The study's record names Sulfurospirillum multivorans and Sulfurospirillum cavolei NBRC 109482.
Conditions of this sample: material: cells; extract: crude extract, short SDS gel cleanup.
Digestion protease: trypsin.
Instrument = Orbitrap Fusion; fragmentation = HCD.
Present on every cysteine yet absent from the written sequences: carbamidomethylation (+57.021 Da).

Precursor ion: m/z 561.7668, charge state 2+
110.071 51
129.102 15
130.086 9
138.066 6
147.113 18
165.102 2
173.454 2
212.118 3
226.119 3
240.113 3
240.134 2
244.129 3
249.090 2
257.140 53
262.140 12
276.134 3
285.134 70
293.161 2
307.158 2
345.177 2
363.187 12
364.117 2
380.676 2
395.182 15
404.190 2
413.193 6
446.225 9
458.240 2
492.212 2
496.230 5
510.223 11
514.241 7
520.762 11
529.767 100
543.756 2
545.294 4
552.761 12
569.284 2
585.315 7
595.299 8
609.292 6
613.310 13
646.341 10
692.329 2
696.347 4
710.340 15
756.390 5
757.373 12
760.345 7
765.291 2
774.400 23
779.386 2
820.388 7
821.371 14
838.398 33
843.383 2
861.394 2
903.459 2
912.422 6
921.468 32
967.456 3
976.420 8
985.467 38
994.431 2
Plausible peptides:
1) HFQTVM[Oxidation]TDK, probability 99%
Mods: oxidation on M6
Chemical formula: C48H75N13O16S
Explained intensity: 91%
Cleavages seen: 8 of 8
From protein: Periplasmic component of nickel/cobalt ECF transporter, NikK (SMUL_1631, A0AA86AMC1)
Protein positions: 17-25
Specificity: one end was not made by the enzyme
Ion assignments: 147.113: y1 | 262.140: y2 | 363.187: y3 | 510.223: y4 | 609.292: y5 | 710.340: y6 | 838.398: y7 | 985.467: y8 | 285.134: b2 | 413.193: b3 | 514.241: b4 | 613.310: b5 | 307.158: b5 2+ | 760.345: b6 | 380.676: b6 2+ | 861.394: b7 | 976.420: b8 | 129.102: y1-H2O | 130.086: y1-NH3 | 244.129: y2-H2O | 345.177: y3-H2O | 446.225: y4-CH4SO | 492.212: y4-H2O | 545.294: y5-CH4SO | 646.341: y6-CH4SO | 692.329: y6-H2O | 774.400: y7-CH4SO | 820.388: y7-H2O | 821.371: y7-NH3 | 921.468: y8-CH4SO | 967.456: y8-H2O | 395.182: b3-H2O | 496.230: b4-H2O | 595.299: b5-H2O | 696.347: b6-CH4SO | 843.383: b7-H2O | 912.422: b8-CH4SO | 257.140: a2 | 585.315: a5 | 529.767: precursor-CH4SO 2+ | 552.761: precursor-H2O 2+ | 249.090: int. M[Oxidation]T | 276.134: int. FQ | 364.117: int. M[Oxidation]TD | 110.071: Imm-H